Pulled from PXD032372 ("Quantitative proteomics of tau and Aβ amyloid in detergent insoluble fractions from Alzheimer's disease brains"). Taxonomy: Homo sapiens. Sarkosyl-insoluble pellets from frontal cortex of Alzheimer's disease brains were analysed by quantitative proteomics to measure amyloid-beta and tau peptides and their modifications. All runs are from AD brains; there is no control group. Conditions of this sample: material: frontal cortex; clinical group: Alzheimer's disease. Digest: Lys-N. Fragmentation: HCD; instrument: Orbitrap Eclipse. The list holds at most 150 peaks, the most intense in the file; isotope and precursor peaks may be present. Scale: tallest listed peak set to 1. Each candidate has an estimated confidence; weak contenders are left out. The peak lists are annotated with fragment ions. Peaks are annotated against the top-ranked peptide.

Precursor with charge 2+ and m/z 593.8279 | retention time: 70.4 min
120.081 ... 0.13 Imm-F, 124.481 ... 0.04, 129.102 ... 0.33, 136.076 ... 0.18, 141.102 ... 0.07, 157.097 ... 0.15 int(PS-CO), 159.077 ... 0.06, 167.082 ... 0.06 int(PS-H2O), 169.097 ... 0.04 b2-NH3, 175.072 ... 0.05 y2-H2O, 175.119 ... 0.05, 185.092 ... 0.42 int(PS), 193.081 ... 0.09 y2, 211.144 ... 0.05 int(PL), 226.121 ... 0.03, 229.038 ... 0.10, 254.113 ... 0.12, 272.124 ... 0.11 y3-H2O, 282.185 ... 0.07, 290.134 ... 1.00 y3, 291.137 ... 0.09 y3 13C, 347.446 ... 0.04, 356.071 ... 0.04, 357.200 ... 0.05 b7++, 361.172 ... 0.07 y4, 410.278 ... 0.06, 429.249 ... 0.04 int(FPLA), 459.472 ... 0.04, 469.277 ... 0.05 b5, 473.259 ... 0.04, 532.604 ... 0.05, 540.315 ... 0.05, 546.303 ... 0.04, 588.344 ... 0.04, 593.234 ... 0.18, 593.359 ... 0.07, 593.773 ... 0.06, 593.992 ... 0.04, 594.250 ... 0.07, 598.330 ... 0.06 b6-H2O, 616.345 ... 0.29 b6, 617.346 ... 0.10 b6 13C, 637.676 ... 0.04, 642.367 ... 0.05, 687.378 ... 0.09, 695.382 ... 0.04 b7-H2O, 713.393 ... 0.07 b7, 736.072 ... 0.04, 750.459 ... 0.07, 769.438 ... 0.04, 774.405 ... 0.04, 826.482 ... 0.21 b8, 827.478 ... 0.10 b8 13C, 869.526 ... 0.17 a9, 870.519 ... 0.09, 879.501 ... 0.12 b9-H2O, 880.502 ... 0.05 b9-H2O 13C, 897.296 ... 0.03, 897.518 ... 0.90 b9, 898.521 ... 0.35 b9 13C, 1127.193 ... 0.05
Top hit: KGPSVFPLAPSS
Match confidence: high
Chemical formula: C55H87N13O16
Precursor mass error: +1.6 ppm
Explained intensity: 67%
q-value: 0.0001
Precursor neutral mass: 1185.641 Da
Order not shown by the fragments: K1-V5